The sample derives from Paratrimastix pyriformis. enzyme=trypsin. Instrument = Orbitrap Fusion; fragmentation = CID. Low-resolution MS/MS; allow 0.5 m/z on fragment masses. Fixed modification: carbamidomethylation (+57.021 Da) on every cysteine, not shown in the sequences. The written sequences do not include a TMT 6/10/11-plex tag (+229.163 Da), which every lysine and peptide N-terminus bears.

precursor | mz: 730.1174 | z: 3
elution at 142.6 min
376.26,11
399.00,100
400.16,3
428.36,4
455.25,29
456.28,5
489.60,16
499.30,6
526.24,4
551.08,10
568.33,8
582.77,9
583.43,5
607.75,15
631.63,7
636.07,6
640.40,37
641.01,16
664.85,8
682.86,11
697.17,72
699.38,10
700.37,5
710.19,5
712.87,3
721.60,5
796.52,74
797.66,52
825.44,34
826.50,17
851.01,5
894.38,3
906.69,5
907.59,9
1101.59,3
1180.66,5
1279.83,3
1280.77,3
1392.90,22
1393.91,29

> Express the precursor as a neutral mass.
M = (m/z − 1.00728) × 3 = 2187.330 Da.

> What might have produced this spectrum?
  VVAPTQPELDLPPIIK (0.99)

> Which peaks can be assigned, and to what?
y5++: 399.00
y5+: 796.52
b11++: 697.17
b10++: 640.40
b6+: 825.44
y6++: 455.25
b11+: 1392.90
b6+ isotope: 826.50
y2+: 489.60
y10++: 682.86
y1+: 376.26
y4+: 699.38
b9++: 582.77
a4+: 568.33
b3+: 499.30
y4+ isotope: 700.37
b8++: 526.24
b2+: 428.36
b10+: 1279.83
b10+ isotope: 1280.77

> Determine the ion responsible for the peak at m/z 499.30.
m/z 499.30 represents b3+, namely the first 3 residues (VVA), charge 1+.

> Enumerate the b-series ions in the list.
b2, b3, b6, b8, b9, b10 and b11.